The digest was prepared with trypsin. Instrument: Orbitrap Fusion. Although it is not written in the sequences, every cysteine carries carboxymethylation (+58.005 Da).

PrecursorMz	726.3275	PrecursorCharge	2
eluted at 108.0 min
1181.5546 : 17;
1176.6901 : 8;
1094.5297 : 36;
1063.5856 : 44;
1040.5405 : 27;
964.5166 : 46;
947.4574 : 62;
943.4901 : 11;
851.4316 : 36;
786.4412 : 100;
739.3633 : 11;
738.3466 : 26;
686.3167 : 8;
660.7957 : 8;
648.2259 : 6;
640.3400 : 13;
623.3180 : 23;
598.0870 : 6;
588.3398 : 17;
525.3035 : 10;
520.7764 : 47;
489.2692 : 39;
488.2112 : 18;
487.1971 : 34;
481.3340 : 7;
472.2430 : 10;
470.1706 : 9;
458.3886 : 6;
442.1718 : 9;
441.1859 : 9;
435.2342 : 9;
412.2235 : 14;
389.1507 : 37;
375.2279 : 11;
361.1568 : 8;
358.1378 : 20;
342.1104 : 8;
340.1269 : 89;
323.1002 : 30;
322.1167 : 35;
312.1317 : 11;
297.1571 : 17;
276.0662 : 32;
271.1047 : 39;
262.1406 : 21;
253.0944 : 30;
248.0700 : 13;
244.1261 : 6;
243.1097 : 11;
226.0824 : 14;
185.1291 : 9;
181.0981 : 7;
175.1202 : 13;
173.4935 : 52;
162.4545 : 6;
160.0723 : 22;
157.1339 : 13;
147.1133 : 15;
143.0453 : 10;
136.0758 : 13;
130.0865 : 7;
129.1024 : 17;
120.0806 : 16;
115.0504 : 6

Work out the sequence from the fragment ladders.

The precursor appears at m/z 726.3275 with charge 2+; its neutral mass is 1450.640 Da.

With water plus a proton (19.018) as the starting point, the y ladder from the C-terminus reads:
y1 147.1133: +128.0955 = K
y2 262.1406: +115.0273 = D
y3 375.2279: +113.0873 = L/I
y4 489.2692: +114.0413 = N
y5 588.3398: +99.0706 = V
y7 786.4412: +198.1014 = possibly P + T
y8 947.4574: +161.0162 = C(+58.01)
y9 1094.5297: +147.0723 = F
y10 1181.5546: +87.0249 = S
From the final y ion to the whole peptide (MH+): 270.09 = a gap that this step does not resolve

b ladder from the N-terminus, baseline proton = 1.007:
b1 143.0453: +142.0380 = N with the terminal +27.99
b2 271.1047: +128.0594 = Q
b3 358.1378: +87.0331 = S

Reading, N- to C-terminus: (+27.99)-NQSFC[198.1014 Da]VNLDK (unresolved stretches are given as masses). L = Leu or Ile.

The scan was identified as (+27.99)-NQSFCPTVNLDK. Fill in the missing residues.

The gap of 198.1014 is PT, calculated 198.100.
Whole peptide: calculated 1450.640 Da, measured 1450.640.

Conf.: good, 90%
Assignments: 115.0504 a1+; 120.0806 immonium F; 129.1024 y1-H2O+; 130.0865 y1-NH3+; 143.0453 b1+; 147.1133 y1+; 243.1097 a2+; 244.1261 y2-H2O+; 253.0944 b2-H2O+; 262.1406 y2+; 271.1047 b2+; 340.1269 b3-H2O+; 358.1378 b3+; 375.2279 y3+; 412.2235 internal PTVN; 472.2430 y4-NH3+; 487.1971 b4-H2O+; 489.2692 y4+; 525.3035 internal PTVNL; 588.3398 y5+; 786.4412 y7+; 947.4574 y8+; 1094.5297 y9+; 1181.5546 y10+